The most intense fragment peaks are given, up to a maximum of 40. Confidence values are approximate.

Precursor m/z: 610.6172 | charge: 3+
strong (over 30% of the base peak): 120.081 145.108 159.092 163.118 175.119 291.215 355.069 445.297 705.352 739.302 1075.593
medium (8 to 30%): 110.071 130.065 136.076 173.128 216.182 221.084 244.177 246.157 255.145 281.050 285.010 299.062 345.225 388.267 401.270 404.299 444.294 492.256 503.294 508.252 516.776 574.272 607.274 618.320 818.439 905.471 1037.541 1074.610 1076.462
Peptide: [iTRAQ4plex]-DYSNDWSLSDTVQR (confidence 99%)
Molecular formula: C75[13C]3H116N21[15N]O29 | Monoisotopic mass: 1828.8350 Da | Cleavages seen: 7 of 13 | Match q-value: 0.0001 | From protein: Spermatogenesis-defective protein 39 homolog (Vipas39, Q8BGQ1)
Ions assigned: 136.076 (Y immonium), 145.108 (tag ion), 159.092 (W immonium), 175.119 (y1), 503.294 (y4), 618.320 (y5), 705.352 (y6), 739.302 (b5), 818.439 (y7), 905.471 (y8)

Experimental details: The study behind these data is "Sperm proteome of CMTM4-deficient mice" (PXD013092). The sample originates from Mus musculus. The sample: material: sperm; itraq mix: Cmtm4 knockout and wild type. Cleavage enzyme: trypsin. Source instrument: Q Exactive.